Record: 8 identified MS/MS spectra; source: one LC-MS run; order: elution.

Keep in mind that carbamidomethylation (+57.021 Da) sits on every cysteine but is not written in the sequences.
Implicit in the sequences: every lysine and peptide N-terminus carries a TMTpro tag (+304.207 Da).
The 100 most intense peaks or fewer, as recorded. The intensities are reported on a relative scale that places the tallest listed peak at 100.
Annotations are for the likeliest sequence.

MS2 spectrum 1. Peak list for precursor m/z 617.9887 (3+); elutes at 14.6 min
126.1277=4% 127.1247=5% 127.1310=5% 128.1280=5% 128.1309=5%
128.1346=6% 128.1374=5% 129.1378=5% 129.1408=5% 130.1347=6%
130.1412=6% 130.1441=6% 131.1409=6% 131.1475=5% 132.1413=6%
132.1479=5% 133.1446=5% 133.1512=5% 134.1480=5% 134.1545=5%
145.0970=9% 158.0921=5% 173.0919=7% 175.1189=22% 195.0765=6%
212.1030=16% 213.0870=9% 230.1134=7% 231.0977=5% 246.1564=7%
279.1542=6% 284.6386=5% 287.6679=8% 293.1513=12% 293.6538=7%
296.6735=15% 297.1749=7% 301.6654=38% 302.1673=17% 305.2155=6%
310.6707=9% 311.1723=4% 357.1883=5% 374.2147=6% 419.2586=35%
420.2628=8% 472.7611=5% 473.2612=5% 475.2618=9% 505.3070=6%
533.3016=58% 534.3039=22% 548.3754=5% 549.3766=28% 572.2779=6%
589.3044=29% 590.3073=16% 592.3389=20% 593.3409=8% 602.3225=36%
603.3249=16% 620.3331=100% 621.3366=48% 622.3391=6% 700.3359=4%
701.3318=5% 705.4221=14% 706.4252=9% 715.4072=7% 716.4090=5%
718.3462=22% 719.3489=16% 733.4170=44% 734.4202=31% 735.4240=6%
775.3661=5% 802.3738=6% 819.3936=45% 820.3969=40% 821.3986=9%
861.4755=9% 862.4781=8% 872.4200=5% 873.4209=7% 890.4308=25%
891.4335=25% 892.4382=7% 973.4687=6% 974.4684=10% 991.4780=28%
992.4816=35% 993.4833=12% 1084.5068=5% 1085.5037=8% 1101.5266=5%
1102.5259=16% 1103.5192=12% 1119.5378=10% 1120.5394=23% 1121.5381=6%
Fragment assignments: [(126.1277, "tag reporter"), (127.1247, "tag reporter"), (127.1310, "tag reporter"), (128.1280, "tag reporter"), (128.1309, "tag reporter"), (128.1346, "tag reporter"), (128.1374, "tag reporter"), (129.1378, "tag reporter"), (129.1408, "tag reporter"), (130.1347, "tag reporter"), (130.1412, "tag reporter"), (130.1441, "tag reporter"), (131.1409, "tag reporter"), (131.1475, "tag reporter"), (132.1413, "tag reporter"), (132.1479, "tag reporter"), (133.1446, "tag reporter"), (133.1512, "tag reporter"), (134.1480, "tag reporter"), (134.1545, "tag reporter"), (145.0970, "int TA-CO"), (158.0921, "y1-NH3"), (173.0919, "int TA"), (175.1189, "y1"), (212.1030, "int QT-H2O"), (213.0870, "int TE-H2O"), (230.1134, "int QT"), (231.0977, "int TE"), (246.1564, "y2"), (305.2155, "intact tag"), (357.1883, "y3-NH3"), (374.2147, "y3"), (419.2586, "b1"), (420.2628, "b1 iso1"), (475.2618, "y4"), (505.3070, "a2"), (533.3016, "b2"), (534.3039, "b2 iso1"), (572.2779, "y5-NH3"), (589.3044, "y5"), (590.3073, "y5 iso1"), (592.3389, "a3"), (593.3409, "a3 iso1"), (602.3225, "b3-H2O"), (603.3249, "b3-H2O iso1"), (620.3331, "b3"), (621.3366, "b3 iso1"), (622.3391, "b3 iso2"), (700.3359, "y6-H2O"), (705.4221, "a4"), (706.4252, "a4 iso1"), (715.4072, "b4-H2O"), (716.4090, "b4-H2O iso1"), (718.3462, "y6"), (719.3489, "y6 iso1"), (733.4170, "b4"), (734.4202, "b4 iso1"), (735.4240, "b4 iso2"), (802.3738, "y7-NH3"), (819.3936, "y7"), (820.3969, "y7 iso1"), (821.3986, "y7 iso2"), (861.4755, "b5"), (862.4781, "b5 iso1"), (872.4200, "y8-H2O"), (890.4308, "y8"), (891.4335, "y8 iso1"), (892.4382, "y8 iso2"), (973.4687, "y9-H2O"), (991.4780, "y9"), (1101.5266, "y10-H2O"), (1119.5378, "y10")]
Best candidate: NNSLQTATENTQAR
Probability correct: 0.99
Next best: -
Molecular formula: C68[13C]7H127N23[15N]2O29
Share of listed intensity explained: 76%
Bonds covered: 13 of 13
Taxon: Homo sapiens

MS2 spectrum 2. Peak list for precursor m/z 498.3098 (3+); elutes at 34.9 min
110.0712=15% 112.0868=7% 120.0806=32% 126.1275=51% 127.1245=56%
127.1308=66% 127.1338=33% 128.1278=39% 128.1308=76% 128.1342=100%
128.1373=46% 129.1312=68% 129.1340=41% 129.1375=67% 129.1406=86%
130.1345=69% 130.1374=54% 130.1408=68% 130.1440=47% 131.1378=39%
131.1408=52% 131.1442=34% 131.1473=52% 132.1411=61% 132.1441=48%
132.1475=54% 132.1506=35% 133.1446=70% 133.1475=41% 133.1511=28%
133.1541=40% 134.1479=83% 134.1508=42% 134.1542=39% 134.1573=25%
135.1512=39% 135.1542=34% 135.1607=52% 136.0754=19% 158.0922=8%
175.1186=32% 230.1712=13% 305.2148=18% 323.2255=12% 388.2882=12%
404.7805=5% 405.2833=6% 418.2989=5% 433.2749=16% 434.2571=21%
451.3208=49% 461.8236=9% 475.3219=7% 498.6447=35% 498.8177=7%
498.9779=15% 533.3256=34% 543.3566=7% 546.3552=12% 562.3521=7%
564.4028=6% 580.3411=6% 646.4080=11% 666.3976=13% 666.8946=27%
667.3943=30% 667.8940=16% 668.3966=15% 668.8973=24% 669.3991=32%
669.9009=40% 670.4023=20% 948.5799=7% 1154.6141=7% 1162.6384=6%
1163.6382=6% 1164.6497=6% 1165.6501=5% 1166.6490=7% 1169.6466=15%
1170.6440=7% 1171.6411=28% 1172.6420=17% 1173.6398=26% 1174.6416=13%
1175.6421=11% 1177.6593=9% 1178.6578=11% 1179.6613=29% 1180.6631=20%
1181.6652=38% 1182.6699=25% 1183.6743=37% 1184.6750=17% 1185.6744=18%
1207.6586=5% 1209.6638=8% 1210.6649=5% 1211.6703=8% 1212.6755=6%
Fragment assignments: [(112.0868, "Imm-R-NH3"), (120.0806, "Imm-F"), (126.1275, "tag reporter"), (127.1245, "tag reporter"), (127.1308, "tag reporter"), (127.1338, "tag reporter"), (128.1278, "tag reporter"), (128.1308, "tag reporter"), (128.1342, "tag reporter"), (128.1373, "tag reporter"), (129.1312, "tag reporter"), (129.1340, "tag reporter"), (129.1375, "tag reporter"), (129.1406, "tag reporter"), (130.1345, "tag reporter"), (130.1374, "tag reporter"), (130.1408, "tag reporter"), (130.1440, "tag reporter"), (131.1378, "tag reporter"), (131.1408, "tag reporter"), (131.1442, "tag reporter"), (131.1473, "tag reporter"), (132.1411, "tag reporter"), (132.1441, "tag reporter"), (132.1475, "tag reporter"), (132.1506, "tag reporter"), (133.1446, "tag reporter"), (133.1475, "tag reporter"), (133.1511, "tag reporter"), (133.1541, "tag reporter"), (134.1479, "tag reporter"), (134.1508, "tag reporter"), (134.1542, "tag reporter"), (134.1573, "tag reporter"), (135.1512, "tag reporter"), (135.1542, "tag reporter"), (135.1607, "tag reporter"), (136.0754, "Imm-Y"), (158.0922, "y1-NH3"), (175.1186, "y1"), (305.2148, "intact tag"), (404.7805, "b2++")]
Best candidate: AKLYFSR
Probability correct: 0.90
Next best: -
Molecular formula: C58[13C]14H115N13[15N]4O16
Share of listed intensity explained: 68%
Bonds covered: 2 of 6
Taxon: Homo sapiens

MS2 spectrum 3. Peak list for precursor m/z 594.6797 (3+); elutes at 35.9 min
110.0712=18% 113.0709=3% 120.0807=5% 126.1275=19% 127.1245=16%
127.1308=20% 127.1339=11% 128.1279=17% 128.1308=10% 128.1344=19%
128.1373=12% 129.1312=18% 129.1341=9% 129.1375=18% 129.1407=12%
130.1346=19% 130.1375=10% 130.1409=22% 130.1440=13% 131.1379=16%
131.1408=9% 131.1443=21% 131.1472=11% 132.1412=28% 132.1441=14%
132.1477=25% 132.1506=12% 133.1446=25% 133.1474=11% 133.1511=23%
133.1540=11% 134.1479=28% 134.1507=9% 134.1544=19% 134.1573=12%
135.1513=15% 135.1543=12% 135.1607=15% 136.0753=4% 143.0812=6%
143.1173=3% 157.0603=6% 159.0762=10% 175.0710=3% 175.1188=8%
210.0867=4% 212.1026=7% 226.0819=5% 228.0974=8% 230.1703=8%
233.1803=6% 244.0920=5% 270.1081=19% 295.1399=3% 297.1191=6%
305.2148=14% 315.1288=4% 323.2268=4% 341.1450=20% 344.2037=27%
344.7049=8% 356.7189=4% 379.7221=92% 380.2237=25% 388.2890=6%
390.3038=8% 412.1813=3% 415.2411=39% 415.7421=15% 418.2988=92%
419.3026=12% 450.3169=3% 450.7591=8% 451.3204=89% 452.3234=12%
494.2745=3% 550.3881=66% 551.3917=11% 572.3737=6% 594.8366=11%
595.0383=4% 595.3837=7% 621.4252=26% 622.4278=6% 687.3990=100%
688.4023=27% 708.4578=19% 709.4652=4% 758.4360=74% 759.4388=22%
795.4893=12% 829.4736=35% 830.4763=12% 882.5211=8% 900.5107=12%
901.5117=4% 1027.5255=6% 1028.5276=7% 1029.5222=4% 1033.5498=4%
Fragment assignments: [(126.1275, "tag reporter"), (127.1245, "tag reporter"), (127.1308, "tag reporter"), (127.1339, "tag reporter"), (128.1279, "tag reporter"), (128.1308, "tag reporter"), (128.1344, "tag reporter"), (128.1373, "tag reporter"), (129.1312, "tag reporter"), (129.1341, "tag reporter"), (129.1375, "tag reporter"), (129.1407, "tag reporter"), (130.1346, "tag reporter"), (130.1375, "tag reporter"), (130.1409, "tag reporter"), (130.1440, "tag reporter"), (131.1379, "tag reporter"), (131.1408, "tag reporter"), (131.1443, "tag reporter"), (131.1472, "tag reporter"), (132.1412, "tag reporter"), (132.1441, "tag reporter"), (132.1477, "tag reporter"), (132.1506, "tag reporter"), (133.1446, "tag reporter"), (133.1474, "tag reporter"), (133.1511, "tag reporter"), (133.1540, "tag reporter"), (134.1479, "tag reporter"), (134.1507, "tag reporter"), (134.1544, "tag reporter"), (134.1573, "tag reporter"), (135.1513, "tag reporter"), (135.1543, "tag reporter"), (135.1607, "tag reporter"), (143.0812, "int AA"), (157.0603, "int SS-H2O"), (159.0762, "int AS"), (175.0710, "int SS"), (244.0920, "int GDA"), (270.1081, "int PGD"), (305.2148, "intact tag"), (315.1288, "int GDAA"), (341.1450, "int PGDA"), (390.3038, "a1"), (412.1813, "int PGDAA"), (418.2988, "b1"), (419.3026, "b1 iso1"), (451.3204, "y1"), (452.3234, "y1 iso1"), (550.3881, "y2"), (551.3917, "y2 iso1"), (572.3737, "b3"), (621.4252, "y3"), (622.4278, "y3 iso1"), (687.3990, "b4"), (688.4023, "b4 iso1"), (708.4578, "y4"), (709.4652, "y4 iso1"), (758.4360, "b5"), (759.4388, "b5 iso1"), (795.4893, "y5"), (829.4736, "b6"), (830.4763, "b6 iso1"), (882.5211, "y6"), (900.5107, "b7"), (901.5117, "b7 iso1")]
Best candidate: LPGDAAASSSAVK
Probability correct: 0.99
Next best: -
Molecular formula: C65[13C]14H134N16[15N]4O25
Share of listed intensity explained: 78%
Bonds covered: 11 of 12
Taxon: Homo sapiens

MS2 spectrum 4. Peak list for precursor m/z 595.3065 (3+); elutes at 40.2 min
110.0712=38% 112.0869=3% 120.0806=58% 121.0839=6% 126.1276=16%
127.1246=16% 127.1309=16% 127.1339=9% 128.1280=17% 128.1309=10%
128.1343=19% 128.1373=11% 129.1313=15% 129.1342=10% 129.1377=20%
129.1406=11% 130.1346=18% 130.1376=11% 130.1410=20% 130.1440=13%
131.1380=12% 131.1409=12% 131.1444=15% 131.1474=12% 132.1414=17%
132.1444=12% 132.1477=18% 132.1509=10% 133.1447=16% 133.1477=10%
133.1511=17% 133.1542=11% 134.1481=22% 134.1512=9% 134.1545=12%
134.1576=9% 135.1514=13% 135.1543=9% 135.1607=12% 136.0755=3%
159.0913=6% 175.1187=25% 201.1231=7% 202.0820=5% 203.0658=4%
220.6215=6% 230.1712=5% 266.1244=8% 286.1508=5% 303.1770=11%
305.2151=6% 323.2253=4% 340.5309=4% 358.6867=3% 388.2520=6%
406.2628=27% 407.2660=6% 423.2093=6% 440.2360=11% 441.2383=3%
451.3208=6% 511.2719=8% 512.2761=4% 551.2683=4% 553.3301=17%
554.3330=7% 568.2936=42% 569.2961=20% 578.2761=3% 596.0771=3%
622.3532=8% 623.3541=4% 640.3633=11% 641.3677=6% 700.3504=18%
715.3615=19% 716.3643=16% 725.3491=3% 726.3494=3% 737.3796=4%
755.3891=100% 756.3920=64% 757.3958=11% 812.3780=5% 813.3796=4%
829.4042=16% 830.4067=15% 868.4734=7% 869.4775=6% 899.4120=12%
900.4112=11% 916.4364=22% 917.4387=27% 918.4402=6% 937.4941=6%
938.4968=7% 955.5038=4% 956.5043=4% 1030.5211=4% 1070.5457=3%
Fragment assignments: [(110.0712, "Imm-H"), (112.0869, "Imm-R-NH3"), (120.0806, "Imm-F"), (121.0839, "Imm-F iso1"), (126.1276, "tag reporter"), (127.1246, "tag reporter"), (127.1309, "tag reporter"), (127.1339, "tag reporter"), (128.1280, "tag reporter"), (128.1309, "tag reporter"), (128.1343, "tag reporter"), (128.1373, "tag reporter"), (129.1313, "tag reporter"), (129.1342, "tag reporter"), (129.1377, "tag reporter"), (129.1406, "tag reporter"), (130.1346, "tag reporter"), (130.1376, "tag reporter"), (130.1410, "tag reporter"), (130.1440, "tag reporter"), (131.1380, "tag reporter"), (131.1409, "tag reporter"), (131.1444, "tag reporter"), (131.1474, "tag reporter"), (132.1414, "tag reporter"), (132.1444, "tag reporter"), (132.1477, "tag reporter"), (132.1509, "tag reporter"), (133.1447, "tag reporter"), (133.1477, "tag reporter"), (133.1511, "tag reporter"), (133.1542, "tag reporter"), (134.1481, "tag reporter"), (134.1512, "tag reporter"), (134.1545, "tag reporter"), (134.1576, "tag reporter"), (135.1514, "tag reporter"), (135.1543, "tag reporter"), (135.1607, "tag reporter"), (175.1187, "y1"), (201.1231, "int IS"), (202.0820, "int SN"), (203.0658, "int SD"), (220.6215, "y3++"), (266.1244, "int HQ"), (286.1508, "y2-NH3"), (303.1770, "y2"), (305.2151, "intact tag"), (406.2628, "b1"), (407.2660, "b1 iso1"), (423.2093, "y3-NH3"), (440.2360, "y3"), (441.2383, "y3 iso1"), (511.2719, "y4"), (512.2761, "y4 iso1"), (551.2683, "y5-NH3"), (553.3301, "b2"), (554.3330, "b2 iso1"), (568.2936, "y5"), (569.2961, "y5 iso1"), (622.3532, "b3-H2O"), (623.3541, "b3-H2O iso1"), (640.3633, "b3"), (641.3677, "b3 iso1"), (715.3615, "y6"), (716.3643, "y6 iso1"), (737.3796, "b4-H2O"), (755.3891, "b4"), (756.3920, "b4 iso1"), (757.3958, "b4 iso2"), (812.3780, "y7-NH3"), (813.3796, "y7-NH3 iso1"), (829.4042, "y7"), (830.4067, "y7 iso1"), (868.4734, "b5"), (869.4775, "b5 iso1"), (899.4120, "y8-NH3"), (900.4112, "y8-NH3 iso1"), (916.4364, "y8"), (937.4941, "b6-H2O"), (938.4968, "b6-H2O iso1"), (955.5038, "b6"), (956.5043, "b6 iso1")]
Best candidate: TFSDISNFGAHQR
Probability correct: 0.99
Next best: -
Molecular formula: C72[13C]7H119N21[15N]2O24
Share of listed intensity explained: 92%
Bonds covered: 12 of 12
Taxon: Homo sapiens

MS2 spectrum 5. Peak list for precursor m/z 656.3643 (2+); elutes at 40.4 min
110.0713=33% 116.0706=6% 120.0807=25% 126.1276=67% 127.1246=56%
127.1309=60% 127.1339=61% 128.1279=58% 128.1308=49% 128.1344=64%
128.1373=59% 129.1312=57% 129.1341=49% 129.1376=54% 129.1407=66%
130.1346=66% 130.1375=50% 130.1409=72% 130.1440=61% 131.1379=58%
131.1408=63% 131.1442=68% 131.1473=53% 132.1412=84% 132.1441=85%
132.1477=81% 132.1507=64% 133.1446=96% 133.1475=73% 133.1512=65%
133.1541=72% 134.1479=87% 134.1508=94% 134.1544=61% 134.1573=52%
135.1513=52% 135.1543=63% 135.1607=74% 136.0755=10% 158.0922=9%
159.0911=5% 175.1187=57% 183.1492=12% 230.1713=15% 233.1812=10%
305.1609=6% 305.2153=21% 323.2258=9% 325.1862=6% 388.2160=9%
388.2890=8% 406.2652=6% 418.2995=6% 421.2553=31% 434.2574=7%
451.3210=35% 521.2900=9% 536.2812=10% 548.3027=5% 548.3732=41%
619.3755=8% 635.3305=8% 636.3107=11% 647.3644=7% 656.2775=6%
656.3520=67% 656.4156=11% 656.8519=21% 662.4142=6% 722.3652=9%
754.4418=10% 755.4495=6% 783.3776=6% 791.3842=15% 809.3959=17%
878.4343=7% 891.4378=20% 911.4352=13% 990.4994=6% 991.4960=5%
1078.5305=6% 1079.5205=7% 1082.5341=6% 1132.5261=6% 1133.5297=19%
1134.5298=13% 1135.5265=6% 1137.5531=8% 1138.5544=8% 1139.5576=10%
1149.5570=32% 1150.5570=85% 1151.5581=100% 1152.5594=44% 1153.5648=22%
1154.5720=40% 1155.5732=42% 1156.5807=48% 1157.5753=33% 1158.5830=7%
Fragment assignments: [(120.0807, "Imm-F"), (126.1276, "tag reporter"), (127.1246, "tag reporter"), (127.1309, "tag reporter"), (127.1339, "tag reporter"), (128.1279, "tag reporter"), (128.1308, "tag reporter"), (128.1344, "tag reporter"), (128.1373, "tag reporter"), (129.1312, "tag reporter"), (129.1341, "tag reporter"), (129.1376, "tag reporter"), (129.1407, "tag reporter"), (130.1346, "tag reporter"), (130.1375, "tag reporter"), (130.1409, "tag reporter"), (130.1440, "tag reporter"), (131.1379, "tag reporter"), (131.1408, "tag reporter"), (131.1442, "tag reporter"), (131.1473, "tag reporter"), (132.1412, "tag reporter"), (132.1441, "tag reporter"), (132.1477, "tag reporter"), (132.1507, "tag reporter"), (133.1446, "tag reporter"), (133.1475, "tag reporter"), (133.1512, "tag reporter"), (133.1541, "tag reporter"), (134.1479, "tag reporter"), (134.1508, "tag reporter"), (134.1544, "tag reporter"), (134.1573, "tag reporter"), (135.1513, "tag reporter"), (135.1543, "tag reporter"), (135.1607, "tag reporter"), (158.0922, "y1-NH3"), (175.1187, "y1"), (305.2153, "intact tag"), (636.3107, "b3"), (647.3644, "parent-H2O++"), (783.3776, "b4"), (911.4352, "b5")]
Best candidate: NGCFQLIR
Probability correct: 0.90
Next best: -
Molecular formula: C51[13C]7H95N15[15N]2O15S
Share of listed intensity explained: 70%
Bonds covered: 4 of 7
Taxon: Homo sapiens
Looks chimeric with: TDNSSLSSPLNPK/3 at m/z 656.70, with y1 451.3210, b2 521.2900, y2 548.3732, b3 635.3305, y3 662.4142, b4 722.3652, b5 809.3959

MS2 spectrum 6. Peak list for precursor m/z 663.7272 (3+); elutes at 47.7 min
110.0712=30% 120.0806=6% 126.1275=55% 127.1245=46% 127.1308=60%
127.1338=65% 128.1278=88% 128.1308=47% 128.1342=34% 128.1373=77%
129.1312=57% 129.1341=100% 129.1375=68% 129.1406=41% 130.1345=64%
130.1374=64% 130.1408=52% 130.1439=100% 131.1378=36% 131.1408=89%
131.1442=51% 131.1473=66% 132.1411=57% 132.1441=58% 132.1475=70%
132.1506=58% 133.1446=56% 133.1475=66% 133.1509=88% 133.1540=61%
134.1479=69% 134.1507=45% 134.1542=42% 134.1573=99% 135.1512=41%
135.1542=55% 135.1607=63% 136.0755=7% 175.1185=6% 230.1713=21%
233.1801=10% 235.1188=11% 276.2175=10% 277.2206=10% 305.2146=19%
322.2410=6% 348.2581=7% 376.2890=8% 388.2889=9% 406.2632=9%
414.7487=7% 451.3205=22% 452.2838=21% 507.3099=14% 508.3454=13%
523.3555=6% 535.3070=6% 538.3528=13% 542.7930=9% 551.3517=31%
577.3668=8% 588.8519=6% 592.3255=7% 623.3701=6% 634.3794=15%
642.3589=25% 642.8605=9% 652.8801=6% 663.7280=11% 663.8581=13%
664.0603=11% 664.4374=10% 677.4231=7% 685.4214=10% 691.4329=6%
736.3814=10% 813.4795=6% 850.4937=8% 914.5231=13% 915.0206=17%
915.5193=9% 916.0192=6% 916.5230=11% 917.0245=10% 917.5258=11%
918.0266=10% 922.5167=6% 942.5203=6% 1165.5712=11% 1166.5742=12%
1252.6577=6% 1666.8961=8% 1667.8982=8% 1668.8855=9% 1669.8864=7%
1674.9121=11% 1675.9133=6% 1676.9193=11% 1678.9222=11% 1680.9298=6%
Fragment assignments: [(120.0806, "Imm-F"), (126.1275, "tag reporter"), (127.1245, "tag reporter"), (127.1308, "tag reporter"), (127.1338, "tag reporter"), (128.1278, "tag reporter"), (128.1308, "tag reporter"), (128.1342, "tag reporter"), (128.1373, "tag reporter"), (129.1312, "tag reporter"), (129.1341, "tag reporter"), (129.1375, "tag reporter"), (129.1406, "tag reporter"), (130.1345, "tag reporter"), (130.1374, "tag reporter"), (130.1408, "tag reporter"), (130.1439, "tag reporter"), (131.1378, "tag reporter"), (131.1408, "tag reporter"), (131.1442, "tag reporter"), (131.1473, "tag reporter"), (132.1411, "tag reporter"), (132.1441, "tag reporter"), (132.1475, "tag reporter"), (132.1506, "tag reporter"), (133.1446, "tag reporter"), (133.1475, "tag reporter"), (133.1509, "tag reporter"), (133.1540, "tag reporter"), (134.1479, "tag reporter"), (134.1507, "tag reporter"), (134.1542, "tag reporter"), (134.1573, "tag reporter"), (135.1512, "tag reporter"), (135.1542, "tag reporter"), (135.1607, "tag reporter"), (136.0755, "Imm-Y"), (305.2146, "intact tag"), (451.3205, "y1"), (538.3528, "y2"), (588.8519, "b4++"), (652.8801, "b5++"), (663.7280, "parent+++"), (664.0603, "parent+++ iso1"), (685.4214, "y3"), (813.4795, "y4"), (942.5203, "y5"), (1252.6577, "y7")]
Best candidate: KFYEQFSK
Probability correct: 0.90
Next best: -
Molecular formula: C76[13C]21H148N14[15N]6O23
Share of listed intensity explained: 81%
Bonds covered: 6 of 7
Taxon: Homo sapiens

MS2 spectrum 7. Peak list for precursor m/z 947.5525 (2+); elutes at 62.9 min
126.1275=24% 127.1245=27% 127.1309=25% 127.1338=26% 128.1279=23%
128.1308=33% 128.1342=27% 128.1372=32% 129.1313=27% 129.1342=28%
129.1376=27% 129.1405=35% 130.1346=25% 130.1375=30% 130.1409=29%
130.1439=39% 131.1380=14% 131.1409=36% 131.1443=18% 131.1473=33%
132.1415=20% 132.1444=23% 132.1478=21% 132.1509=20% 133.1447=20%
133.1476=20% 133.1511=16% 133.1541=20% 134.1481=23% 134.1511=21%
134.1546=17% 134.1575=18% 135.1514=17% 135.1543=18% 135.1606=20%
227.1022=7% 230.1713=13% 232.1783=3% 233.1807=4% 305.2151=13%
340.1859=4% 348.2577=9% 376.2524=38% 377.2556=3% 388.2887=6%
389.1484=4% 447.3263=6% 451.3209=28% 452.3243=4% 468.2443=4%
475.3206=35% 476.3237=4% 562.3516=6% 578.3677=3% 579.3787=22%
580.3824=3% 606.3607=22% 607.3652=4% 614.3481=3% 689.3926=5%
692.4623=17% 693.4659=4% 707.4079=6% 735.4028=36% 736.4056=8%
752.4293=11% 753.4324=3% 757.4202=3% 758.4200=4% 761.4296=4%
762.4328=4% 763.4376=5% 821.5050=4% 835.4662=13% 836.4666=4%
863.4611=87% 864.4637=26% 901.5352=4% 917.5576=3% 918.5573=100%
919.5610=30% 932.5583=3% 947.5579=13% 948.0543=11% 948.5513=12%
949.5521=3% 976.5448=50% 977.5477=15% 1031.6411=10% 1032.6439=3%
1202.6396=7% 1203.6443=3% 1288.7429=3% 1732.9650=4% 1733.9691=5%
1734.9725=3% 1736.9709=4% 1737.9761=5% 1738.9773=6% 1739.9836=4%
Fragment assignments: [(126.1275, "tag reporter"), (127.1245, "tag reporter"), (127.1309, "tag reporter"), (127.1338, "tag reporter"), (128.1279, "tag reporter"), (128.1308, "tag reporter"), (128.1342, "tag reporter"), (128.1372, "tag reporter"), (129.1313, "tag reporter"), (129.1342, "tag reporter"), (129.1376, "tag reporter"), (129.1405, "tag reporter"), (130.1346, "tag reporter"), (130.1375, "tag reporter"), (130.1409, "tag reporter"), (130.1439, "tag reporter"), (131.1380, "tag reporter"), (131.1409, "tag reporter"), (131.1443, "tag reporter"), (131.1473, "tag reporter"), (132.1415, "tag reporter"), (132.1444, "tag reporter"), (132.1478, "tag reporter"), (132.1509, "tag reporter"), (133.1447, "tag reporter"), (133.1476, "tag reporter"), (133.1511, "tag reporter"), (133.1541, "tag reporter"), (134.1481, "tag reporter"), (134.1511, "tag reporter"), (134.1546, "tag reporter"), (134.1575, "tag reporter"), (135.1514, "tag reporter"), (135.1543, "tag reporter"), (135.1606, "tag reporter"), (227.1022, "int PE"), (305.2151, "intact tag"), (340.1859, "int IPE"), (348.2577, "a1"), (376.2524, "b1"), (377.2556, "b1 iso1"), (389.1484, "int MEQ"), (447.3263, "a2"), (451.3209, "y1"), (452.3243, "y1 iso1"), (468.2443, "int EQIP"), (475.3206, "b2"), (476.3237, "b2 iso1"), (562.3516, "y2-NH3"), (578.3677, "a3"), (579.3787, "y2"), (580.3824, "y2 iso1"), (606.3607, "b3"), (607.3652, "b3 iso1"), (692.4623, "y3"), (693.4659, "y3 iso1"), (707.4079, "a4"), (735.4028, "b4"), (736.4056, "b4 iso1"), (821.5050, "y4"), (835.4662, "a5"), (836.4666, "a5 iso1"), (863.4611, "b5"), (864.4637, "b5 iso1"), (901.5352, "y5-NH3"), (918.5573, "y5"), (919.5610, "y5 iso1"), (947.5579, "parent++"), (948.0543, "parent++ iso1"), (948.5513, "a6"), (949.5521, "a6 iso1"), (976.5448, "b6"), (977.5477, "b6 iso1"), (1031.6411, "y6"), (1032.6439, "y6 iso1"), (1202.6396, "b8"), (1203.6443, "b8 iso1"), (1288.7429, "y8")]
Best candidate: AVMEQIPEIQK
Probability correct: 0.99
Next best: -
Molecular formula: C72[13C]14H146N16[15N]4O24S
Share of listed intensity explained: 94%
Bonds covered: 10 of 10
Taxon: Homo sapiens

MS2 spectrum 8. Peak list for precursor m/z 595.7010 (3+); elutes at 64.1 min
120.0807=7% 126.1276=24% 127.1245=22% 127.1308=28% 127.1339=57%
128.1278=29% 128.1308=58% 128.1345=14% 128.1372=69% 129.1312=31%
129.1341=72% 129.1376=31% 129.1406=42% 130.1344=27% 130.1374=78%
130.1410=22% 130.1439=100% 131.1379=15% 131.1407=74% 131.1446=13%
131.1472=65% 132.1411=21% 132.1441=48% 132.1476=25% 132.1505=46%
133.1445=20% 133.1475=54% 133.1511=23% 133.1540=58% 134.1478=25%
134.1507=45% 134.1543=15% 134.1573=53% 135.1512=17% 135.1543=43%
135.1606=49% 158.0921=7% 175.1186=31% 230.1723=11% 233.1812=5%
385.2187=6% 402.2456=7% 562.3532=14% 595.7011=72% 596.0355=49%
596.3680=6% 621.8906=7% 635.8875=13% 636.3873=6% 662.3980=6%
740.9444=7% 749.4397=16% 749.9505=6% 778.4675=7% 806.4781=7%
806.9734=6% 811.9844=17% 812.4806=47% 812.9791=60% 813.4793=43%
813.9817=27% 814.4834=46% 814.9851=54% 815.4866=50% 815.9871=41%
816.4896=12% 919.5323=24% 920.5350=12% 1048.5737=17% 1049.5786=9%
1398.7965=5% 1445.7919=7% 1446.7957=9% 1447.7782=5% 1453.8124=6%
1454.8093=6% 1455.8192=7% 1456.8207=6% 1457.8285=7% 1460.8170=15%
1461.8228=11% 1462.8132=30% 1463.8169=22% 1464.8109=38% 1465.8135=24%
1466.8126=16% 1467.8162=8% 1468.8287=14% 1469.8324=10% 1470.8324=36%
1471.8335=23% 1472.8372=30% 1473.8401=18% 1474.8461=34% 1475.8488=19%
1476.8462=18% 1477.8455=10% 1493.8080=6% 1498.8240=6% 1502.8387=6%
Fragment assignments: [(120.0807, "Imm-F"), (126.1276, "tag reporter"), (127.1245, "tag reporter"), (127.1308, "tag reporter"), (127.1339, "tag reporter"), (128.1278, "tag reporter"), (128.1308, "tag reporter"), (128.1345, "tag reporter"), (128.1372, "tag reporter"), (129.1312, "tag reporter"), (129.1341, "tag reporter"), (129.1376, "tag reporter"), (129.1406, "tag reporter"), (130.1344, "tag reporter"), (130.1374, "tag reporter"), (130.1410, "tag reporter"), (130.1439, "tag reporter"), (131.1379, "tag reporter"), (131.1407, "tag reporter"), (131.1446, "tag reporter"), (131.1472, "tag reporter"), (132.1411, "tag reporter"), (132.1441, "tag reporter"), (132.1476, "tag reporter"), (132.1505, "tag reporter"), (133.1445, "tag reporter"), (133.1475, "tag reporter"), (133.1511, "tag reporter"), (133.1540, "tag reporter"), (134.1478, "tag reporter"), (134.1507, "tag reporter"), (134.1543, "tag reporter"), (134.1573, "tag reporter"), (135.1512, "tag reporter"), (135.1543, "tag reporter"), (135.1606, "tag reporter"), (158.0921, "y1-NH3"), (175.1186, "y1"), (385.2187, "y4-NH3"), (402.2456, "y4"), (562.3532, "b5++"), (595.7011, "parent+++"), (596.0355, "parent+++ iso1"), (596.3680, "parent+++ iso2"), (635.8875, "b6++"), (636.3873, "b6++ iso1"), (662.3980, "y6"), (740.9444, "b9-NH3++"), (749.4397, "y7"), (919.5323, "y9"), (920.5350, "y9 iso1"), (1048.5737, "y10"), (1049.5786, "y10 iso1")]
Best candidate: KEGLSFLGGLR
Probability correct: 0.99
Next best: -
Molecular formula: C69[13C]14H139N17[15N]4O21
Share of listed intensity explained: 66%
Bonds covered: 7 of 10
Taxon: Homo sapiens

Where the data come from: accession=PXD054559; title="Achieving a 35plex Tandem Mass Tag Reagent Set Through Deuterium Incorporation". Sample from Homo sapiens. The sample: material: cells. Digestion enzyme: trypsin. Tandem mass spectra were obtained by HCD.